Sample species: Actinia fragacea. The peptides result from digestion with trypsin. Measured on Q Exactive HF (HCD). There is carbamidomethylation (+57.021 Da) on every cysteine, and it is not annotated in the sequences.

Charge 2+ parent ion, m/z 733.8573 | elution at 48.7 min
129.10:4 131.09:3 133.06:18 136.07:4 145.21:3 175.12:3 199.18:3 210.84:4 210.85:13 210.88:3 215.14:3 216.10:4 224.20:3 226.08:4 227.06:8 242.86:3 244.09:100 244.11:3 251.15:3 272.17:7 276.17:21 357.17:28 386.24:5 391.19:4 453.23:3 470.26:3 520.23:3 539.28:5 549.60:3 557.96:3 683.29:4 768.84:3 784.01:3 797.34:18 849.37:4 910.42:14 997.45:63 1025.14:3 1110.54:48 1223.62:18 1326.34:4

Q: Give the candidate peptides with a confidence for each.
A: DQILSINYEDTR, probability 99%

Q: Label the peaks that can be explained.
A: 136.07 imm. Y; 175.12 y1; 216.10 a2; 226.08 b2-18; 227.06 b2-17; 244.09 b2; 276.17 y2; 357.17 b3; 391.19 y3; 453.23 b4-17; 470.26 b4; 520.23 y4; 539.28 b5-18; 683.29 y5; 797.34 y6; 910.42 y7; 997.45 y8; 1110.54 y9; 1223.62 y10

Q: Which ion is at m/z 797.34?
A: That's y6 at m/z 797.34, in other words the last 6 residues (NYEDTR), charge 1+.

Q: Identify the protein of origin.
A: PDZ and LIM domain protein 5-like isoform X1 (LOC116308055, A0A6P8J2Q6, Actinia tenebrosa), residues 52 to 63.